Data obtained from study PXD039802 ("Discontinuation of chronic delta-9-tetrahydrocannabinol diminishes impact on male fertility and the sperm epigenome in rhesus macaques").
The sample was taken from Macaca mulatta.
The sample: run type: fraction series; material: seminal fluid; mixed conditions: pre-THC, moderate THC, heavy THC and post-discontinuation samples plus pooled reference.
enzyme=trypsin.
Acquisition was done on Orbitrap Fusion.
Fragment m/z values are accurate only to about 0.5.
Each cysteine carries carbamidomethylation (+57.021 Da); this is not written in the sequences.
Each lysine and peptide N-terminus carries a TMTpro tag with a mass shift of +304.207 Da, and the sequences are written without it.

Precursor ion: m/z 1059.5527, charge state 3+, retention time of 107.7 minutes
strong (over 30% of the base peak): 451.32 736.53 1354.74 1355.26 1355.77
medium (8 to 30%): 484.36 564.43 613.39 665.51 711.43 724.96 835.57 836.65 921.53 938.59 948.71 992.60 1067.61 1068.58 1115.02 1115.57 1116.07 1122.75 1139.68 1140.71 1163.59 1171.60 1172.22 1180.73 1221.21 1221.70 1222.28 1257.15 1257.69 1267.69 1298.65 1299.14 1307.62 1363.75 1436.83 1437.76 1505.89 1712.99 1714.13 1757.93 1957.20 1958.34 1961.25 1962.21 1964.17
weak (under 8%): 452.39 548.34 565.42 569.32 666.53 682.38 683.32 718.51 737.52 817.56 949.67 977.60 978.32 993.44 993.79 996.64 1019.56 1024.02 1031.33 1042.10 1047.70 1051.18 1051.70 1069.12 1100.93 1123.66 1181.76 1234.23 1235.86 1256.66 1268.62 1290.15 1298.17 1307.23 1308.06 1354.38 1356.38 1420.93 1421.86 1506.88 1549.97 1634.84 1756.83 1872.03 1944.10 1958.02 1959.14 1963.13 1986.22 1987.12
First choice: ENYPLAFQCDTLDNNEIVATIK (near certain)
Elemental formula: C128[13C]14H224N30[15N]4O45S
Calculated monoisotopic mass: 3175.6357 Da
Precursor mass error: +0.2 ppm
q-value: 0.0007
Precursor neutral mass: 3175.636 Da
Stretches of unproven order: E1-N2, P4-L5, C9-D10, T11-L12, N14-E16
Peak labels:
* 451.32 = y_1
* 452.39 = y_1 isotope
* 548.34 = b_2
* 564.43 = y_2
* 565.42 = y_2 isotope
* 665.51 = y_3
* 666.53 = y_3 isotope
* 711.43 = b_3
* 718.51 = y_4-H2O
* 736.53 = y_4
* 737.52 = y_4 isotope
* 817.56 = y_5-H2O
* 835.57 = y_5
* 836.65 = y_5 isotope
* 921.53 = b_5
* 948.71 = y_6
* 949.67 = y_6 isotope
* 992.60 = b_6
* 1019.56 = y_15++
* 1115.02 = b_16++
* 1139.68 = b_7
* 1140.71 = b_7 isotope
* 1171.60 = b_17++
* 1221.21 = b_18++
* 1256.66 = b_19++
* 1267.69 = b_8
* 1268.62 = b_8 isotope
* 1298.17 = b_20-H2O++
* 1307.62 = b_20++
* 1354.74 = b_21-H2O++
* 1420.93 = y_10
* 1421.86 = y_10 isotope
* 1634.84 = y_12
* 1756.83 = b_12
* 1757.93 = b_12 isotope
* 1872.03 = b_13